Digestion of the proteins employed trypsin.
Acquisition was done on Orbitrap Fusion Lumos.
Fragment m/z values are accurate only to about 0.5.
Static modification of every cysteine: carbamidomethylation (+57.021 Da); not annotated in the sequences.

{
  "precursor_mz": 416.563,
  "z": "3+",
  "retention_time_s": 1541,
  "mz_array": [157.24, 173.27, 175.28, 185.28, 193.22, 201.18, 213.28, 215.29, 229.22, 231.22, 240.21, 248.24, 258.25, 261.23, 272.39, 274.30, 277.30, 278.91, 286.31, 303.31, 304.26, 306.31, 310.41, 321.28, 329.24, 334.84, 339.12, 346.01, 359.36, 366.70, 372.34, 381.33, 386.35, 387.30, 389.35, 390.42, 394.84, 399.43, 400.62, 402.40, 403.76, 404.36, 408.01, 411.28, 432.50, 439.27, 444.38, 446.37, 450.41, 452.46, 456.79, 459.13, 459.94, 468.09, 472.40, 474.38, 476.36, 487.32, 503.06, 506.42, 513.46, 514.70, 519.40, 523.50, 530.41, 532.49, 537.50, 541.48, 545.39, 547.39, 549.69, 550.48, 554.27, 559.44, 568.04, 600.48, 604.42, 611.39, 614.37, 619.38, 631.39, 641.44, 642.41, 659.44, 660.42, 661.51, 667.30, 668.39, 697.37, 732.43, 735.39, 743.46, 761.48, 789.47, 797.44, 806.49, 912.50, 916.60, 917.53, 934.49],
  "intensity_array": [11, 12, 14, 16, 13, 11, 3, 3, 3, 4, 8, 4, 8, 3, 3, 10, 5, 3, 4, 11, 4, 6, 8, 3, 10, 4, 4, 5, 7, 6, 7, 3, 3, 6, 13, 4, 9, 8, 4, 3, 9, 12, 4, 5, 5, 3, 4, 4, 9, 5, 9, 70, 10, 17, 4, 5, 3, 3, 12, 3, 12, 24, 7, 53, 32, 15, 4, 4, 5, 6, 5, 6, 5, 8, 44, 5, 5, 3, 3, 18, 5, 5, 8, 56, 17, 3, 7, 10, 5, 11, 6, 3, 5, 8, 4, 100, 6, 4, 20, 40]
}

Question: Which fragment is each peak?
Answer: 175.28 = y1; 303.31 = y2; 530.41 = y4; 659.44 = y5; 806.49 = y6; 403.76 = y6^2; 934.49 = y7; 468.09 = y7^2; 532.49 = y8^2; 568.04 = y9^2; 185.28 = b2; 642.41 = y5-17; 394.84 = y6-18^2; 523.50 = y8-18^2; 157.24 = a2; 917.53 = y7-17 or a8; 660.42 = y5+i

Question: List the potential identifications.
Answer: IAEQFENIKR
Probability: 0.99

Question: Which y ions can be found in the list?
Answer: y1, y2, y4, y5, y6, y7, y8 and y9.